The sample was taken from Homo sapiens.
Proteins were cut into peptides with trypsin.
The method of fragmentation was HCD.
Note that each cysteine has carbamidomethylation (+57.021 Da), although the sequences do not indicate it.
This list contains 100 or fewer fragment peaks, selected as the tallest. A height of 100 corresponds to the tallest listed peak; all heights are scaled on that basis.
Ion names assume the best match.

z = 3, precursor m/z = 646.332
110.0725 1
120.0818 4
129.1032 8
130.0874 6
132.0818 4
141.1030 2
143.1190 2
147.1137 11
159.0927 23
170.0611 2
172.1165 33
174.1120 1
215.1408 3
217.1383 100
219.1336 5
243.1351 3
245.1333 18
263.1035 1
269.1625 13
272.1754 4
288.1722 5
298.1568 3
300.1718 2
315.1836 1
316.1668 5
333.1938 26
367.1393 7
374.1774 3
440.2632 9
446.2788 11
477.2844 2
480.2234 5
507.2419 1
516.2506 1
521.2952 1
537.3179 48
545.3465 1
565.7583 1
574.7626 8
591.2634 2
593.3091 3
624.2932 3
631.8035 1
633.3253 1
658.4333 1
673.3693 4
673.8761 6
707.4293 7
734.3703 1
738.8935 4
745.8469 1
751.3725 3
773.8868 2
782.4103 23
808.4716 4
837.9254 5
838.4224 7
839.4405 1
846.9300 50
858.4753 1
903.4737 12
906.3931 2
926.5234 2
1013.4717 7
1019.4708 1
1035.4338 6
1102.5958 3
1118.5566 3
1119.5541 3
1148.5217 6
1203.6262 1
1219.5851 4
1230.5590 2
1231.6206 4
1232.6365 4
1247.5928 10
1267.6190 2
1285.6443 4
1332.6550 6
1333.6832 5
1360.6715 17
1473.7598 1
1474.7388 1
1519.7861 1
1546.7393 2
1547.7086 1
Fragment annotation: y1-18 129.10, y1-17 130.09, y1 147.11, imm W 159.09, int. IE-28 215.14, a2 217.14, int. IE 243.14, b2 245.13, int. LW-28 272.18, int. LW 300.17, y2-18 315.18, y2-17 316.17, y2 333.19, b3 374.18, y3 446.28, y4 545.35, y5 658.43, y11(2+) 673.37, y11(2+) 13C 673.88, y12(2+) 738.89, y13(2+) 782.41, y14-18(2+) 837.93, y14-17(2+) 838.42, y14(2+) 846.93, y15(2+) 903.47, b9 1019.47, y9 1102.60
Hits:
1. MIESMSRPSMELVLWK [firm]
Modifications: none
Explained intensity: 55%
Protein's organism: Homo sapiens